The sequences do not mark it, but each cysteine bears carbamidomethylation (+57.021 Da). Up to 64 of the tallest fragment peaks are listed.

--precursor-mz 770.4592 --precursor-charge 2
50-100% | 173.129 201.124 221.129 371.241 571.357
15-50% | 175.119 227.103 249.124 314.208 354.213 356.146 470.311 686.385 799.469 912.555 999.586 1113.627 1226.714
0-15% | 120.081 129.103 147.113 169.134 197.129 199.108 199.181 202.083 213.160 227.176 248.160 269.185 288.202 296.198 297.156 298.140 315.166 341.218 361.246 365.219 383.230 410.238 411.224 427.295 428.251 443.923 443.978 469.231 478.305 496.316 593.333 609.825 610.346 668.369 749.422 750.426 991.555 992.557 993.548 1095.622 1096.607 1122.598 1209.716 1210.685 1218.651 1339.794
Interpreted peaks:
169.134 int VP-CO
173.129 a2
175.119 y1
197.129 int VP
199.181 int LL-CO
201.124 b2
202.083 int NS
213.160 int VL
227.176 int LL
296.198 b3-H2O
297.156 int LNS-H2O
314.208 b3
315.166 int LNS
341.218 int LLN
354.213 y3-NH3
371.241 y3
427.295 b4
428.251 int LLNS
470.311 y4
571.357 y5
668.369 y6-H2O
686.385 y6
799.469 y7
912.555 y8
999.586 y9
1095.622 y10-H2O
1096.607 y10-NH3
1113.627 y10
1226.714 y11
1339.794 y12
Match: TVLLNSLLDTVPVR (99%)
Mods: none
Source protein: Phospholipid transfer protein (PLTP, P55058)
Protein positions: 193-206
Residues the ladder does not order: T1-V2, P12-V13

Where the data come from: Organism of origin: Homo sapiens. Ion dissociation was performed by HCD.